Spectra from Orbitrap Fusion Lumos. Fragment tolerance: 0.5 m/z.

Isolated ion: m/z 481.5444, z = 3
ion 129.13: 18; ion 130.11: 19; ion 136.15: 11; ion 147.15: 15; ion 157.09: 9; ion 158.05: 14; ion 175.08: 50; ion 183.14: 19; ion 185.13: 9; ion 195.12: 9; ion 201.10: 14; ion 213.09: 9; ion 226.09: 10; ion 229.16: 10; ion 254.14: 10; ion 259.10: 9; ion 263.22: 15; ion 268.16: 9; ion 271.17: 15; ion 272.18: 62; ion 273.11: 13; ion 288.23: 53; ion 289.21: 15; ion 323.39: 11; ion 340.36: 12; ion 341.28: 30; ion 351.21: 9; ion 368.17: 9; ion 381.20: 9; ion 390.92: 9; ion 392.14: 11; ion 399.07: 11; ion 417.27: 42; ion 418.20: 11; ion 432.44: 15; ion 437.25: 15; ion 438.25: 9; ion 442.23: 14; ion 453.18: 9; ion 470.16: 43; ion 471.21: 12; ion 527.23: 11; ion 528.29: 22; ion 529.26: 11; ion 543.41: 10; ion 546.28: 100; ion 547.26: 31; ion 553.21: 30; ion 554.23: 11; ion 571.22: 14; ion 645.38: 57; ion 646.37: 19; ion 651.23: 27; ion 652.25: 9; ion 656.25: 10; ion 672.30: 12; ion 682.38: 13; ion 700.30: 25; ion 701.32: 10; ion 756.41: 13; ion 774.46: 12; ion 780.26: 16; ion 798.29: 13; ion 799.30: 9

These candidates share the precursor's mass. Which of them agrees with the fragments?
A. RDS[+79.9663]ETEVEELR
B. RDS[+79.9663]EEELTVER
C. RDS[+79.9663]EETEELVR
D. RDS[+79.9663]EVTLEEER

Candidate A: RDS[+79.9663]ETEVEELR.

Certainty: 99%
Annotation: 129.13 = a1; 157.09 = y1-H2O; 175.08 = y1; 254.14 = b2-H2O; 271.17 = y2-NH3; 272.18 = b2; 288.23 = y2; 323.39 = y5++; 417.27 = y3; 418.20 = y3 isotope; 470.16 = b4-H3PO4; 471.21 = b4-H3PO4 isotope; 528.29 = y4-H2O; 546.28 = y4; 547.26 = y4 isotope; 571.22 = b5-H3PO4; 645.38 = y5; 646.37 = y5 isotope; 651.23 = b5-H2O; 652.25 = b5-H2O isotope; 700.30 = b6-H3PO4; 701.32 = b6-H3PO4 isotope; 774.46 = y6; 780.26 = b6-H2O; 798.29 = b6